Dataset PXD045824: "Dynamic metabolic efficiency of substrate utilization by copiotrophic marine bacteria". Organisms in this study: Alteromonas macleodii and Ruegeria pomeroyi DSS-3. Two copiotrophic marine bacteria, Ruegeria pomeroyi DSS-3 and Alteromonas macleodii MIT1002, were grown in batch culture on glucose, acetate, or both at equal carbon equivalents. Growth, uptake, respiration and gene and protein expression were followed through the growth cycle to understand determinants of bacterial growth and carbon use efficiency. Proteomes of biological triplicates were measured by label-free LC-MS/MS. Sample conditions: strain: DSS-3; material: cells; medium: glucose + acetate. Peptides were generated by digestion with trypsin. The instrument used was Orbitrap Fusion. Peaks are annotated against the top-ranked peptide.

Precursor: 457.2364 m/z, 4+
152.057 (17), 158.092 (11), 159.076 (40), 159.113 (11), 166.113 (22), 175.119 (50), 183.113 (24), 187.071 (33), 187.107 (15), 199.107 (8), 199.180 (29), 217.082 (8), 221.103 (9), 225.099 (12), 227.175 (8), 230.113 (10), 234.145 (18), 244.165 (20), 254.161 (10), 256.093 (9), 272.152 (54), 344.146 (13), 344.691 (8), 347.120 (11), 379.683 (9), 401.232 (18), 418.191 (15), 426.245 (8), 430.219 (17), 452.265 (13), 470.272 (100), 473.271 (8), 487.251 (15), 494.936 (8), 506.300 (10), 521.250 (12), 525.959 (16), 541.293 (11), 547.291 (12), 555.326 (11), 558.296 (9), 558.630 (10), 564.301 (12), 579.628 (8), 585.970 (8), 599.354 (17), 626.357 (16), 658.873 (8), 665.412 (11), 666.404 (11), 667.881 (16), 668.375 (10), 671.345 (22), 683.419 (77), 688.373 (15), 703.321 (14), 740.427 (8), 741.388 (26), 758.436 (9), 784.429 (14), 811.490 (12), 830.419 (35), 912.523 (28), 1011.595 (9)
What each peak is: y2 (234.145) | y6 (683.419) | y8 (912.523) | y9 (1011.595) | y9++ (506.300) | y11++ (599.354) | y12++ (667.881) | y15+++ (547.291) | b2 (187.071) | y6-H2O (665.412) | y12-H2O++ (658.873) | a2 (159.076)
Leading candidate: ADGTM[+15.9949]HSVVTQPRPVSK
ID confidence: secure
Competing matches: none found
Mods: oxidation on M5 | Formula: C76H128N24O26S | Monoisotopic mass: 1824.9152 Da | Matched intensity: 24% | Cleavages seen: 7 of 16 | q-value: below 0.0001 | Precursor neutral mass: 1824.916 Da | Residues the ladder does not order: A1-D2, G3-M5, S7-V8, T10-Q11, P12-V15, S16-K17